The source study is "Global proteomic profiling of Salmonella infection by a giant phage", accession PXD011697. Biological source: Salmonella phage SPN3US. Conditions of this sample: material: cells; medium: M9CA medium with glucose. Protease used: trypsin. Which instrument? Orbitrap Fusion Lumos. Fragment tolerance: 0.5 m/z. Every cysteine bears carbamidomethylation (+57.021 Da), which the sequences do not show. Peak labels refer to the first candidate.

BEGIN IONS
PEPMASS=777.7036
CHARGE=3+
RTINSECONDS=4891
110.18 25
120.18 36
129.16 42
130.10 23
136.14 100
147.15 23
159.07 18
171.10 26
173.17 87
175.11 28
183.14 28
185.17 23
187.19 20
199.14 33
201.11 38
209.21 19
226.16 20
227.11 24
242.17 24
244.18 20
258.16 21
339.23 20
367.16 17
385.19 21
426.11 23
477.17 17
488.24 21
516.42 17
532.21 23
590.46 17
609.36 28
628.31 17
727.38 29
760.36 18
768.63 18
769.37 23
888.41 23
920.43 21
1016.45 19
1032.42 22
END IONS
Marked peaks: 147.15 is y1 +K, 385.19 is y3 +HT, 532.21 is y4 +F, 888.41 is y7 +ENI, 1016.45 is y8 +Q, 590.46 is y9^2 +Y, 201.11 is b2 +SL, 129.16 is y1-H2O, 367.16 is y3-H2O, 628.31 is y5-NH3, 183.14 is b2-H2O, 173.17 is a2, 110.18 is H immonium, 120.18 is F immonium, 136.14 is Y immonium
Top hit: SLYDM(ox)VDVNVYQENIFHTK
Confidence: 90%
Alternatives: nothing close
Formula: C104H155N25O34S; Calculated mass: 2330.0889 Da; Error: +0.0 ppm; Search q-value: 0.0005